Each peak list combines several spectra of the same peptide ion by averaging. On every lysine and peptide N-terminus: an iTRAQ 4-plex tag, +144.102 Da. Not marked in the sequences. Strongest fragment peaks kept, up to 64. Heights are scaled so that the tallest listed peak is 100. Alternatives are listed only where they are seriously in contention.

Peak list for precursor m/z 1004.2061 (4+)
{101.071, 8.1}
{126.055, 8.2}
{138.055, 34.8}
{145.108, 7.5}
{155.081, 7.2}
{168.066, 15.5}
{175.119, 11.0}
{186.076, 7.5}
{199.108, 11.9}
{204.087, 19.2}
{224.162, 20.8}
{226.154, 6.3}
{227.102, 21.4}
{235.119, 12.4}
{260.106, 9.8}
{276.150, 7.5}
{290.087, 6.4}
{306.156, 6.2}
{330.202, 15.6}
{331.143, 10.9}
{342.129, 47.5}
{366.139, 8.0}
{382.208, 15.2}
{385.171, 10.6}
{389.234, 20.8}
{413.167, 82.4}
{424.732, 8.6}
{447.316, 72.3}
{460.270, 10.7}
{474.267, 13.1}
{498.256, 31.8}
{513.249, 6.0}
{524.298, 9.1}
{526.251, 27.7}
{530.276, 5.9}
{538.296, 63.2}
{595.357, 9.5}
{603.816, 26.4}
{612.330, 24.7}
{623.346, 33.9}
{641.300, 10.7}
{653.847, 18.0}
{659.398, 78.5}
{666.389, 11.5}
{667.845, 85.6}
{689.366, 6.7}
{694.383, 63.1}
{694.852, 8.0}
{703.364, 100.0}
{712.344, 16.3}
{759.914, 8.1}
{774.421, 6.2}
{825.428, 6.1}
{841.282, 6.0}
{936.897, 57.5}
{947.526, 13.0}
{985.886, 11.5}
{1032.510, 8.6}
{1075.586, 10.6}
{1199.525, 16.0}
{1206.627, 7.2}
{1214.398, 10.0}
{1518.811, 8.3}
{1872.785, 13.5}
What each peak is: 703.364 b12++ | 667.845 b11++ | 413.167 internal PEDA | 659.398 y4+ | 447.316 y2+ | 538.296 b9++ | 694.383 b5+ | 936.897 y15-H3PO4++ | 342.129 internal PED | 623.346 b4+ | 526.251 internal PEDAI | 603.816 b10++ | 227.102 internal PE | 389.234 b2+ | 224.162 y2++ | 1199.525 y20-H3PO4++ | 330.202 y4++ | 382.208 internal PGVQ | 1872.785 y15-H3PO4+ | 474.267 b8++ | 947.526 b8+ | 235.119 internal PH | 199.108 internal PE-CO | 985.886 y15++ | 666.389 a5+ | 175.119 y1+ | 331.143 internal MQA | 641.300 internal PGVQMQ | 1075.586 b9+ | 260.106 internal QM | 595.357 a4+ | 1032.510 y7+ | 424.732 b7++ | 1518.811 b13+ | 101.071 imm Q | 694.852 b12-NH3++ | 276.150 b1+ | 145.108 cleaved tag | 155.081 internal PG | 1206.627 b10+ | 306.156 internal PHA | 774.421 y5+ | 513.249 internal PGVQM
Candidates, best first: {"MLPHAPGVQMQAIPEDAIPEES(+79.97)GDEDEEDPDKR": 0.99}
Mods: phosphorylation on S22; Monoisotopic mass: 4012.7951 Da; Bonds covered: 17 of 32; Protein: Histone deacetylase 1 (Hdac1, O09106); Organism: Mus musculus; Residues whose order the peaks leave open: P3-H4, P6-G7, P14-I18, P19-D26, P30-D31

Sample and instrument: Species of origin: Mus musculus. Ions fragmented via HCD.